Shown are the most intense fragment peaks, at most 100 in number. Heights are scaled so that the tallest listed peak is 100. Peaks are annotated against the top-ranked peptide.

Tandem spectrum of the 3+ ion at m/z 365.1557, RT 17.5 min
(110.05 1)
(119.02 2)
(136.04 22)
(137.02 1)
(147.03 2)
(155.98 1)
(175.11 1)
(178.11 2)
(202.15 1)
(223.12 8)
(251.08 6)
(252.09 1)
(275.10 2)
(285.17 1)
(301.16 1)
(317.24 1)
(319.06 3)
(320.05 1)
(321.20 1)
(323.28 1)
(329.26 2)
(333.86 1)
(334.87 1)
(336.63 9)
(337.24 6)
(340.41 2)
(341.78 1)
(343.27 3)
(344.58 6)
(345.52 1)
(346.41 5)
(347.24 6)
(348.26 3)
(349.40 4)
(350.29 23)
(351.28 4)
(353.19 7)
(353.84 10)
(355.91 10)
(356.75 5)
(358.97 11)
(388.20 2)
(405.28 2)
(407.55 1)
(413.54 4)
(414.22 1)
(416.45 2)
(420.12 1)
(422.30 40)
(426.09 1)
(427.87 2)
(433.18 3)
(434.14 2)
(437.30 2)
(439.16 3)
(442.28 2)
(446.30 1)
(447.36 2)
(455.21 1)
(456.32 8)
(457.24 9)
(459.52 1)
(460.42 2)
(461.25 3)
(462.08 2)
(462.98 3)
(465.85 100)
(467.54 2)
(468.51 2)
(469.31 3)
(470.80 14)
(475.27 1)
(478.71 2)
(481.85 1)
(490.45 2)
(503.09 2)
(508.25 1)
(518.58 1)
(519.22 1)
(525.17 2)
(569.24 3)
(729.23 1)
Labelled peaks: {"imm. Y": 136.04, "a2": 223.12, "b2": 251.08, "y2": 319.06, "y6++": 422.30, "y3": 456.32, "y7++": 465.85, "b4": 525.17, "y4": 569.24}
Best candidate: YSNC[Carbamidomethyl]LHYH
Reliability: confident
Mods: carbamidomethylation on C4; Molecular formula: C48H64N14O14S; Calculated mass: 1092.4447 Da; Matched intensity: 46%; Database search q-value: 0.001; Termini: one end was not made by the enzyme

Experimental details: Sample details: run type: standard; material: synthetic tryptic peptide pool. Spectra were acquired by CID fragmentation; the instrument was Orbitrap Fusion ETD. Fragment tolerance: 0.5 m/z. Sample: chemically synthesised peptides.